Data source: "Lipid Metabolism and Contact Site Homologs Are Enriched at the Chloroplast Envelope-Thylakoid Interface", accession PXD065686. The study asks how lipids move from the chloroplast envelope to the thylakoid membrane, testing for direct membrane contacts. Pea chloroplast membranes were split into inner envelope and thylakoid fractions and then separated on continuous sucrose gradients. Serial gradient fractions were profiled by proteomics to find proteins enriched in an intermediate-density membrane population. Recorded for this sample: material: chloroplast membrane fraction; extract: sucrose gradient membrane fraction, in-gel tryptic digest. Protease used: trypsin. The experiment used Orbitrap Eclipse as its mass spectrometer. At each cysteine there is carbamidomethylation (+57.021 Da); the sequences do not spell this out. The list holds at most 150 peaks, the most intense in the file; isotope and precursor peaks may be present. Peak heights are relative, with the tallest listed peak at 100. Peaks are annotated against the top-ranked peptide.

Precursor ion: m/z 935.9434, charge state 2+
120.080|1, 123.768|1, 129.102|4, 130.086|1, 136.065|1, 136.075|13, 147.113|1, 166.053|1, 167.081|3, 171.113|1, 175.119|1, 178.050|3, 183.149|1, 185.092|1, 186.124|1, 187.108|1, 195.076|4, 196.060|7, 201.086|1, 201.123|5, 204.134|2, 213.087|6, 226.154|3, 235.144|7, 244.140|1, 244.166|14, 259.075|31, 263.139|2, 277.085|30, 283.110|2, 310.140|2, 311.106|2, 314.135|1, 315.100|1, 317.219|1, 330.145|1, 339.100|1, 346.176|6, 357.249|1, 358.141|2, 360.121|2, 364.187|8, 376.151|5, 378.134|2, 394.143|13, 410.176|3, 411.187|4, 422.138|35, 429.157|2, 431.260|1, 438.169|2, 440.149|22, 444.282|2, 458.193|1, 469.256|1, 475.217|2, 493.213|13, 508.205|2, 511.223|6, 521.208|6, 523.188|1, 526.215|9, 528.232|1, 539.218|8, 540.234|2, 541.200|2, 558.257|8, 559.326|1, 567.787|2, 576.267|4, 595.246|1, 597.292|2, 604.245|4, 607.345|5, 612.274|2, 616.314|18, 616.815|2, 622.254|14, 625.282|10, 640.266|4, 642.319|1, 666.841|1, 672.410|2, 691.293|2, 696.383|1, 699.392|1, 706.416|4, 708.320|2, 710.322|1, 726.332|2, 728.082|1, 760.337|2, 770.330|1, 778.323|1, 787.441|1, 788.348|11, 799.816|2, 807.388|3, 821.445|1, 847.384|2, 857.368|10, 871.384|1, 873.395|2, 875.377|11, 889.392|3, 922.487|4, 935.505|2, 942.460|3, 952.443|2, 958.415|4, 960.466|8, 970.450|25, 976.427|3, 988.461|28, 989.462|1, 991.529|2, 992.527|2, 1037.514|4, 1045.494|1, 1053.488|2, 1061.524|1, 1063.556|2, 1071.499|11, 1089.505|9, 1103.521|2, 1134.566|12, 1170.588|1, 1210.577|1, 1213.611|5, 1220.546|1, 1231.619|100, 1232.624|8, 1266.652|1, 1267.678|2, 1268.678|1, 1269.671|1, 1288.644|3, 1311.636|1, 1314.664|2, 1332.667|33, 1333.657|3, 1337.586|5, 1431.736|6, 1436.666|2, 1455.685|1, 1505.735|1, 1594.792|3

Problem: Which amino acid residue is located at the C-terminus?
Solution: Residue: lysine (K).

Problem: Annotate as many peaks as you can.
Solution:
- y1-H2O, 129.102
- y1-NH3, 130.086
- Y immonium, 136.075
- y1, 147.113
- VT internal, 201.123
- b2-CH4SO, 213.087
- y2-H2O, 226.154
- YV-CO internal, 235.144
- y2, 244.166
- b2-H2O, 259.075
- YV internal, 263.139
- b2, 277.085
- M(ox)Y-CO internal, 283.110
- PPD internal, 310.140
- M(ox)Y internal, 311.106
- PDT internal, 314.135
- YVT-H2O internal, 346.176
- y3, 357.249
- YVT internal, 364.187
- b3-CH4SO, 376.151
- M(ox)YV internal, 410.176
- TPPD internal, 411.187
- b3-H2O, 422.138
- b3, 440.149
- y4, 444.282
- b4-CH4SO, 475.217
- a4, 511.223
- b4-H2O, 521.208
- PPDTD internal, 526.215
- PDTDV internal, 528.232
- b4, 539.218
- y10++, 567.787
- b5-CH4SO, 576.267
- y5, 607.345
- y11++, 616.314
- y11++ isotope, 616.815
- b5-H2O, 622.254
- PPDTDV internal, 625.282
- b5, 640.266
- y12++, 666.841
- PDTDVY internal, 691.293
- y6, 706.416
- y7, 821.445
- y8, 922.487
- y9, 1037.514
- y10, 1134.566
- y11-H2O, 1213.611
- y11, 1231.619
- y11 isotope, 1232.624
- y12-H2O, 1314.664
- y12, 1332.667
- y13, 1431.736
- y14, 1594.792

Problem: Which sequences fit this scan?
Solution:
1. EM(ox)YVTPPDTDVYSIPK [confident, 99%]

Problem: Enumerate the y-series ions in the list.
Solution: y1, y2, y3, y4, y5, y6, y7, y8, y9, y10, y11, y12, y13 and y14.